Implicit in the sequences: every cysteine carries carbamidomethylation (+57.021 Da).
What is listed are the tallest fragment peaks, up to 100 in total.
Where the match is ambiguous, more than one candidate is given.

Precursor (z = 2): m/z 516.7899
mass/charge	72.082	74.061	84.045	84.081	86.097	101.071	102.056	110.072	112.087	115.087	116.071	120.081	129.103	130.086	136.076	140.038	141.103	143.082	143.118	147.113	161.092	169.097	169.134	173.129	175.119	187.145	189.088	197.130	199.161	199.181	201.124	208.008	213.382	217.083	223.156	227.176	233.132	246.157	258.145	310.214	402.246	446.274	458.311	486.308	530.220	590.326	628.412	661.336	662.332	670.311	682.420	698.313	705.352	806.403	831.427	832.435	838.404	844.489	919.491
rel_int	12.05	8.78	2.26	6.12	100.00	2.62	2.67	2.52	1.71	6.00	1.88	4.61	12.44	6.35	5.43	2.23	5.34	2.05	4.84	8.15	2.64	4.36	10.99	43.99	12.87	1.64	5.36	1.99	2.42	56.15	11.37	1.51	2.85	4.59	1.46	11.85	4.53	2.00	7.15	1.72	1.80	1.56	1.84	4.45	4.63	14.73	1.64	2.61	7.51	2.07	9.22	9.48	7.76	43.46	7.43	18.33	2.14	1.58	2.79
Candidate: IITDGSLGTR (prob. 99%)
Mods: none; Chemical formula: C43H77N13O16; Explained intensity: 63%; Bond coverage: 6 of 9
Marked peaks: 74.061 = immonium T | 86.097 = immonium L/I | 112.087 = immonium R-NH3 | 173.129 = internal-SL-CO | 175.119 = y1 | 189.088 = internal-TD-CO | 199.181 = a2 | 201.124 = internal-SL | 217.083 = internal-TD | 227.176 = b2 | 258.145 = internal-GSL | 310.214 = b3-H2O | 446.274 = y4 | 590.326 = y6 | 705.352 = y7 | 806.403 = y8 | 919.491 = y9

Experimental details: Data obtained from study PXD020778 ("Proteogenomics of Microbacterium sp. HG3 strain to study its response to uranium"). In terms of species, the sample is from Microbacterium sp. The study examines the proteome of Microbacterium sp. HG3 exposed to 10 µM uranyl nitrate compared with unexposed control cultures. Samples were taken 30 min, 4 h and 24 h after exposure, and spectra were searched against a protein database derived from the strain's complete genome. Conditions of this sample: strain: HG3. The digesting enzyme was trypsin. Acquisition instrument: Q Exactive HF.